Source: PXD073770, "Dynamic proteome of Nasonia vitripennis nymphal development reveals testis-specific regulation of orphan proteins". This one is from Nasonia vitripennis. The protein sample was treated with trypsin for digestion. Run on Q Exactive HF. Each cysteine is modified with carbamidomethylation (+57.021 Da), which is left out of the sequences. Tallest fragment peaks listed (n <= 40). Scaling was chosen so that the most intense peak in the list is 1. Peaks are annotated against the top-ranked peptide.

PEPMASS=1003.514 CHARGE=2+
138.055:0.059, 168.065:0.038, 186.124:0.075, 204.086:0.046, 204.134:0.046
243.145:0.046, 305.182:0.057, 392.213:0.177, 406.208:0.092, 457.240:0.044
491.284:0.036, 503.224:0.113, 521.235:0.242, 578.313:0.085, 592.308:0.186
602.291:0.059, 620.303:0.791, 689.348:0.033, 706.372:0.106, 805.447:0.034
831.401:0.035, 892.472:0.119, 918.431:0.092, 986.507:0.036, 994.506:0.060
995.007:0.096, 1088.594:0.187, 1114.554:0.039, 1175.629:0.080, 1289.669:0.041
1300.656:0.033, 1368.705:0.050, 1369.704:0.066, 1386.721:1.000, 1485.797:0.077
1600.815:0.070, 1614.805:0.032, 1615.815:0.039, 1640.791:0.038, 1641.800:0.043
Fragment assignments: 204.134 (y2 +GK) | 305.182 (y3 +T) | 392.213 (y4 +S) | 491.284 (y5 +V) | 578.313 (y6 +S) | 706.372 (y7 +Q) | 805.447 (y8 +V) | 892.472 (y9 +S) | 1088.594 (y11 +PV) | 1175.629 (y12 +S) | 1289.669 (y13 +N) | 1386.721 (y14 +P) | 1485.797 (y15 +V) | 1600.815 (y16 +D) | 406.208 (b4) | 521.235 (b5 +D) | 620.303 (b6 +V) | 831.401 (b8 +PN) | 918.431 (b9 +S) | 1114.554 (b11 +PV) | 1300.656 (b13 +SV) | 1614.805 (b16 +QSV) | 186.124 (y2-H2O) | 689.348 (y7-NH3) | 1368.705 (y14-H2O) | 1369.704 (y14-NH3) | 503.224 (b5-H2O) | 602.291 (b6-H2O) | 592.308 (a6) | 994.506 (precursor-H2O 2+) | 995.007 (precursor-NH3 2+) | 243.145 (internal GGK) | 1615.815 (b16 isotope)
Proposed sequence: YGGKDVPNSPVSVQSVSTGK
Confidence: 0.99
Formula: C86H140N24O31
Cleavages seen: 14 of 19
Precursor neutral mass: 2005.013 Da